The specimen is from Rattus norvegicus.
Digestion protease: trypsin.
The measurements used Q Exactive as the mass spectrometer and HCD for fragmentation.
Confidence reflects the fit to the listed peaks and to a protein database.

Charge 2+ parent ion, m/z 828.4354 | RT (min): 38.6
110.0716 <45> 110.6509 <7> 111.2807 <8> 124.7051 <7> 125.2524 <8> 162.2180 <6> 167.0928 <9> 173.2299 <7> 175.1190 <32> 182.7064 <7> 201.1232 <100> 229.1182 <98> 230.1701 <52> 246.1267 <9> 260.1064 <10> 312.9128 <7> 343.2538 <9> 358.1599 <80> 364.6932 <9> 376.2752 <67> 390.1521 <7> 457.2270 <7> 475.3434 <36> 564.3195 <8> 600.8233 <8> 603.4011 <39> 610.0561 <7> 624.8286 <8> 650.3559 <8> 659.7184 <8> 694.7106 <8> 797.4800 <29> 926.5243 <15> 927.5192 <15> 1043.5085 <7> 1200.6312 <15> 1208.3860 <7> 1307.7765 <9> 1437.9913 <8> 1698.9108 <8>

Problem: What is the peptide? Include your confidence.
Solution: DLEVC(cam)LEGHQVK(tmt)
Match confidence: near certain, 99%

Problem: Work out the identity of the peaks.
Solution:
110.0716,H immonium
201.1232,a2
229.1182,b2
230.1701,intact tag
260.1064,internal VC(cam)
358.1599,b3
376.2752,y1
457.2270,b4
475.3434,y2
603.4011,y3
797.4800,y5
926.5243,y6

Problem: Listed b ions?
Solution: b2, b3 and b4.

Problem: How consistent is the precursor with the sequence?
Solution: The expected m/z is 828.4348, making the error +0.7 ppm.

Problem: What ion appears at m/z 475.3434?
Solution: m/z 475.3434 corresponds to y2, i.e. the last 2 residues (VK), charge 1+.

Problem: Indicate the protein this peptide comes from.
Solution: PPFIA binding protein 2 (Ppfibp2, A0A8I5ZVX1), residues 141 to 152.